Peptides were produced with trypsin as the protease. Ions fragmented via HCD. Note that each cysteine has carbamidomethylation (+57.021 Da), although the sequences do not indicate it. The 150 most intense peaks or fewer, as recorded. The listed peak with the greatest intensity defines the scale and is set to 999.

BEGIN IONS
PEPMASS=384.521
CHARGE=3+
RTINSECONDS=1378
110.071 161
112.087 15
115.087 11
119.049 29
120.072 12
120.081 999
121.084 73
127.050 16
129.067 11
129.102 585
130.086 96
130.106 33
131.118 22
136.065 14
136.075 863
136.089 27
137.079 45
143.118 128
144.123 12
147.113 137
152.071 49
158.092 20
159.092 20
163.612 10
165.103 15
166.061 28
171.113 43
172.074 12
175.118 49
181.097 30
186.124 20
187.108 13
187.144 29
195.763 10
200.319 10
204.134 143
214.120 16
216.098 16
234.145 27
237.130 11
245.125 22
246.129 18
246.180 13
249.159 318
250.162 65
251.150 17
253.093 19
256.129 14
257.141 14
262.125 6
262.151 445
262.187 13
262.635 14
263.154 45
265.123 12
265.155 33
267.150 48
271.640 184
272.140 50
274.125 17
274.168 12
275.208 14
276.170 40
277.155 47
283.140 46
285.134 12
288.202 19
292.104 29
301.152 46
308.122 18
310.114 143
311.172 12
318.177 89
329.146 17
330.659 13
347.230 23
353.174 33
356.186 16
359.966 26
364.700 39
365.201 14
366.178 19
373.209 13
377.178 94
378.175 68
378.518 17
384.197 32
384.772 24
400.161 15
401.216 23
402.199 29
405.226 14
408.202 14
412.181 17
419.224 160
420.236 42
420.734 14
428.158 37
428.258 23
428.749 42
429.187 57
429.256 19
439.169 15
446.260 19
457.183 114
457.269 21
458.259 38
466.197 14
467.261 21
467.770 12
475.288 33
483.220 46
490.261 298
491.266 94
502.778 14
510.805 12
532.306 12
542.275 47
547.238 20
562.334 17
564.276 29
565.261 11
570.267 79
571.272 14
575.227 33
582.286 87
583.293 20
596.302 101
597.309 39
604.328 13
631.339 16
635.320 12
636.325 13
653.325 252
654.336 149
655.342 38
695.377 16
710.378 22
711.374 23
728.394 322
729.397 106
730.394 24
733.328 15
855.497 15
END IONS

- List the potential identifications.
  GDHFLYTNGK [0.99]

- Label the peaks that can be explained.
  120.081  immonium F
136.075  immonium Y
129.102  y1-H2O
249.159  LY-CO internal
110.071  immonium H
419.224  y4
204.134  y2
310.114  b3
147.113  y1
457.183  b4
130.086  y1-NH3
318.177  y3
582.286  y5
570.267  b5
121.084  immonium F 13C
250.162  LY-CO internal 13C
429.187  a4
277.155  LY internal
542.275  a5
301.152  y3-NH3
137.079  immonium Y 13C
130.106  y1-H2O 13C
402.199  y4-NH3
564.276  y5-H2O
292.104  b3-H2O
401.216  y4-H2O
583.293  y5 13C
186.124  y2-H2O
253.093  DH internal
378.518  precursor-H2O^3+
695.377  y6
216.098  TN internal
400.161  DHF internal
733.328  b6
439.169  b4-H2O
571.272  b5 13C
466.197  b8-NH3^2+
257.141  HF-CO internal
187.108  y2-NH3
285.134  HF internal
565.261  y5-NH3

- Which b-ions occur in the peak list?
  b3, b4, b5 and b6.

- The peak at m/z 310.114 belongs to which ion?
  You are looking at b3 at m/z 310.114, which corresponds to the first 3 residues (GDH), charge 1+.

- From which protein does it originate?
  WD repeat-containing protein 1 (Wdr1, O88342, Mus musculus), residues 29 to 38.

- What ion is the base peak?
  m/z 120.081 represents immonium F, namely the immonium ion of phenylalanine.